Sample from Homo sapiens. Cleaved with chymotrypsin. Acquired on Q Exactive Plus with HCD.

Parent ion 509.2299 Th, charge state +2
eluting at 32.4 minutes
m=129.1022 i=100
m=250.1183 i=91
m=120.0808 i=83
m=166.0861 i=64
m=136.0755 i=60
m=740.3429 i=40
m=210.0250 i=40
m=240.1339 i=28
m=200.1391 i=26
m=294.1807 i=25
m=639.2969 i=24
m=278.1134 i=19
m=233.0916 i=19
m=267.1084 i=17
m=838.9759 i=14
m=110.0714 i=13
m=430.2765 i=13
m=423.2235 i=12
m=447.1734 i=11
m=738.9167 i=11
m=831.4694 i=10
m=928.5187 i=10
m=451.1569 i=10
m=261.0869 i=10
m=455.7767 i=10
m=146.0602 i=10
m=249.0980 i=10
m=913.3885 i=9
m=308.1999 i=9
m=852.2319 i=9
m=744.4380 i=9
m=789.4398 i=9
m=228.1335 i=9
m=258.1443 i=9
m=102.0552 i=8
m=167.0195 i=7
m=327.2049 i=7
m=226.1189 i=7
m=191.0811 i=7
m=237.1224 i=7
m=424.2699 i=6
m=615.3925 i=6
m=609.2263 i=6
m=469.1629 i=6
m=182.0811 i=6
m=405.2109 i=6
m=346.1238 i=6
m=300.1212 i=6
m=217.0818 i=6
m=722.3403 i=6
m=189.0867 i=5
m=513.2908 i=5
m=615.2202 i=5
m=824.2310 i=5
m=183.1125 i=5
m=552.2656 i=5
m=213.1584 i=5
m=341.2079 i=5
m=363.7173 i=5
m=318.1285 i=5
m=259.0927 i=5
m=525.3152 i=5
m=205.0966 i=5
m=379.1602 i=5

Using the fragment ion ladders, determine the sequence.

For the precursor at m/z 509.2299 in charge state 2+, the neutral mass is 1016.445 Da.

y ladder (C-terminus first), start = water + proton (19.018):
y1 166.0861: +147.0683 = F
y2 294.1807: +128.0946 = K
y3 423.2235: +129.0428 = E
y4 552.2656: +129.0421 = E
y5 639.2969: +87.0313 = S
y6 740.3429: +101.0460 = T
From: last y ion; to: whole peptide (MH+); difference: 277.11 = possibly N + Y (order not shown)

b ladder as read from the N-terminus, with a proton (1.007) as the base:
b2 278.1134: +277.1061 = possibly N + Y (order not shown)
b3 379.1602: +101.0468 = T

These steps get as far as [277.1061 Da]TSEEKF, leaving the gaps open.

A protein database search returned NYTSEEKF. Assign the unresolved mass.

Gap 277.1061 -> NY (277.106)
Its calculated mass is 1016.445 Da, and the precursor gives 1016.445.

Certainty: high
Peaks accounted for: {"250.1183": "a2", "120.0808": "imm. F", "166.0861": "y1", "136.0755": "imm. Y", "740.3429": "y6", "240.1339": "int. EK-H2O", "294.1807": "y2", "639.2969": "y5", "278.1134": "b2", "423.2235": "y3", "447.1734": "int. TSEE", "261.0869": "b2-NH3", "258.1443": "int. EK", "102.0552": "imm. E", "405.2109": "y3-H2O", "346.1238": "int. SEE", "300.1212": "int. TSE-H2O", "217.0818": "int. SE", "722.3403": "y6-H2O", "189.0867": "int. TS", "552.2656": "y4", "318.1285": "int. TSE", "259.0927": "int. EE", "379.1602": "b3"}